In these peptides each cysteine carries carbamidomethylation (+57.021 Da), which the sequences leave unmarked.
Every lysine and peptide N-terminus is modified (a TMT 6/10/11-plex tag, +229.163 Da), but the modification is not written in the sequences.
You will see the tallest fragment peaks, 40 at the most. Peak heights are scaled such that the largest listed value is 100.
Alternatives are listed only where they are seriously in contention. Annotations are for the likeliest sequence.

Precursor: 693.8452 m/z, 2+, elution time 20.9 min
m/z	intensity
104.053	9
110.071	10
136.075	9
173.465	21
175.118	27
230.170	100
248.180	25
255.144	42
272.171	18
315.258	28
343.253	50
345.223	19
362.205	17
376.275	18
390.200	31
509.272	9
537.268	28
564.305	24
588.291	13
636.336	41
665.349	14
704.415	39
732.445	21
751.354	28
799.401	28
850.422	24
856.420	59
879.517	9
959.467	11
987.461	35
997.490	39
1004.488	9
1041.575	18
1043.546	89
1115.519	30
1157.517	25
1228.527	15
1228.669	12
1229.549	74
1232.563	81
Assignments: 175.118 [y1 +R]; 272.171 [y2 +P]; 588.291 [y5 +GMQ]; 751.354 [y6 +Y]; 850.422 [y7 +V]; 997.490 [y8 +F]; 390.200 [b1 +C]; 537.268 [b2 +F]; 636.336 [b3 +V]; 799.401 [b4 +Y]; 856.420 [b5 +G]; 987.461 [b6 +M]; 1115.519 [b7 +Q]; 255.144 [y2-NH3]; 362.205 [a1]; 509.272 [a2]; 959.467 [a6]; 104.053 [M immonium]; 136.075 [Y immonium]; 230.170 [whole tag]
Rank 1: CFVYGMQPR
P(correct): 0.99
Also possible: -
Modifications: only the fixed ones
Monoisotopic mass: 1385.6787 Da
Share of listed intensity explained: 50%
Cleavages seen: 8 of 8
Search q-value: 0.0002
Source protein: ATP citrate synthase (CTHT_0015950, G0S246)
Organism: Chaetomium thermophilum

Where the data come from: Biological source: Thermochaetoides thermophila. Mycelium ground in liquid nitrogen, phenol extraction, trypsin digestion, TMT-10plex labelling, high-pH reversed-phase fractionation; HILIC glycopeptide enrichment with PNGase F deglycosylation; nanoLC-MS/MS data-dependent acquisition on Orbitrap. Proteins were subjected to digestion with trypsin. The mass spectrometer used was Q Exactive Plus, with HCD as the fragmentation method.